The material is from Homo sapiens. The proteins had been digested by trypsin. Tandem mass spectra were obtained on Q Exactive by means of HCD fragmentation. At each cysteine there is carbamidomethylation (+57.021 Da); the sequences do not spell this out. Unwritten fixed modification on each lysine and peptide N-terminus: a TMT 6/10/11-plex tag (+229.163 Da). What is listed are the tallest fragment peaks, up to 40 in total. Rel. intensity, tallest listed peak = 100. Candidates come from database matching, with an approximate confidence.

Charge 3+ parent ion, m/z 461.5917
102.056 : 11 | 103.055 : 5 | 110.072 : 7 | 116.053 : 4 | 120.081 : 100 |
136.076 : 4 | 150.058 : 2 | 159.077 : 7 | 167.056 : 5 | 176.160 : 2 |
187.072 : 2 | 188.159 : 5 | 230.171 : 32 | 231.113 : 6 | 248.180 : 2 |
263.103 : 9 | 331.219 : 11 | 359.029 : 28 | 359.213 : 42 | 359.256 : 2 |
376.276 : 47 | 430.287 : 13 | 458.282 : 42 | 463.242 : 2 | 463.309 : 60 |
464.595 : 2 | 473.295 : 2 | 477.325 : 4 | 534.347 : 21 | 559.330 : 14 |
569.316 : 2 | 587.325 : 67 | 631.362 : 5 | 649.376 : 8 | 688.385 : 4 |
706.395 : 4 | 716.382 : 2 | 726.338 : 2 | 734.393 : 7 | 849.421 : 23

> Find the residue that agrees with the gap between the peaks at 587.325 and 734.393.
The distance between the peaks is 147.068, which fits the residue mass of phenylalanine (F), 147.068.

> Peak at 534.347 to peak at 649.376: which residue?
The residue matching the gap of 115.029 is aspartate (D), residue mass 115.027.

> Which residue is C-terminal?
The residue is lysine (K).

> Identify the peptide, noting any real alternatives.
EVEFDASK - 99%

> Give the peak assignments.
102.056  imm. E
120.081  imm. F
159.077  int AS
187.072  int DA
230.171  tag ion
263.103  int FD
331.219  a(1)+
359.213  b(1)+
376.276  y(1)+
430.287  a(2)+
458.282  b(2)+
463.242  y(6)++
463.309  y(2)+
534.347  y(3)+
559.330  a(3)+
569.316  b(3)-H2O+
587.325  b(3)+
631.362  y(4)-H2O+
649.376  y(4)+
706.395  a(4)+
716.382  b(4)-H2O+
734.393  b(4)+
849.421  b(5)+

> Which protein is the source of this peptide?
Myosin light chain 3 (MYL3, P08590), residues 34 to 41.